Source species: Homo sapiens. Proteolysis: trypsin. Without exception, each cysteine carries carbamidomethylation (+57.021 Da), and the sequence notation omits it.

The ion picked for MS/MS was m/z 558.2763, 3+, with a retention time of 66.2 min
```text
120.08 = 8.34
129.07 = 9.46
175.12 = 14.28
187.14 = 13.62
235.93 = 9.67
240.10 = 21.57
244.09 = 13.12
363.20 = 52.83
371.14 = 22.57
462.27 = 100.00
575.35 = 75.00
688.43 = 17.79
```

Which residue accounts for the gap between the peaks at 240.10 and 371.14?
It works out to 131.04, which fits methionine (M) (residue mass 131.04).

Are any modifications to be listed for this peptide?
Yes, namely cyclisation to pyroglutamate on the N-terminus.

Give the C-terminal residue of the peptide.
R, that is, arginine.

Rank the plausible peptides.
* (-17.03)-QQMLDQEELLVSTR | 99%

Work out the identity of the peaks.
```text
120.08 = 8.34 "?"
129.07 = 9.46 "?"
175.12 = 14.28 "y1"
187.14 = 13.62 "?"
235.93 = 9.67 "?"
240.10 = 21.57 "b2"
244.09 = 13.12 "DQ internal"
363.20 = 52.83 "y3"
371.14 = 22.57 "b3"
462.27 = 100.00 "y4"
575.35 = 75.00 "y5"
688.43 = 17.79 "y6"
```

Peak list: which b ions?
b2 and b3.

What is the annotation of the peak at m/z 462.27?
m/z 462.27 is y4: the last 4 residues (VSTR), charge 1+.

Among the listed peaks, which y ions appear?
y1, y3, y4, y5 and y6.